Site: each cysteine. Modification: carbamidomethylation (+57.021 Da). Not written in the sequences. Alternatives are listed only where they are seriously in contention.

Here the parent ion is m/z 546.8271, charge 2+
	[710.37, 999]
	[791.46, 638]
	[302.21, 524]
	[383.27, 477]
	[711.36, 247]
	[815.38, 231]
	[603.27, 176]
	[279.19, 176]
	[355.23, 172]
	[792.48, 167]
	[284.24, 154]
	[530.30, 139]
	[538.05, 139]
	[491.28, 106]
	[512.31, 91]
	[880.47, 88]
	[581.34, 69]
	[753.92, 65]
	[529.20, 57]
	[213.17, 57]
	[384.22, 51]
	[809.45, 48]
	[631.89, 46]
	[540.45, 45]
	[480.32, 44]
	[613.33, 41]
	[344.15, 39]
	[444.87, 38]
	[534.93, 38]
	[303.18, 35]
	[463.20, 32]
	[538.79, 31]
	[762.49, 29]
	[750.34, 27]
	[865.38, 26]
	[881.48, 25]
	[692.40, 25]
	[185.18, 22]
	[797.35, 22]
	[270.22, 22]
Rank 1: IVAVPTPLPW, probability 99%
Calculated monoisotopic mass: 1091.6379 Da
Precursor mass error: +1.6 ppm
Explained intensity: 75%
Protein: Leucine-rich repeat-containing protein 15 (LRRC15, Q8TF66)
Organism: Homo sapiens
Observed mass: 1091.640 Da
Annotated peaks: 710.37 y(6), 791.46 b(8), 302.21 y(2), 383.27 b(4), 711.36 y(6) 13C, 355.23 a(4), 792.48 b(8) 13C, 284.24 b(3), 538.05 prec-H2O^2, 512.31 y(4), 880.47 y(8), 581.34 b(6), 213.17 b(2), 384.22 b(4) 13C, 809.45 y(7), 480.32 b(5), 613.33 y(5), 881.48 y(8) 13C, 692.40 y(6)-H2O, 185.18 a(2)

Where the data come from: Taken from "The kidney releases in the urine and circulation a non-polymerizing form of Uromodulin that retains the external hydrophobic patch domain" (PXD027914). The biological material was derived from Homo sapiens. Sample conditions: method: Orbitrap Fusion Lumos, chymotrypsin digest, CID. The proteins had been digested by chymotrypsin. Fragmentation: CID. Fragments were measured at unit resolution, so match them within 0.5 m/z.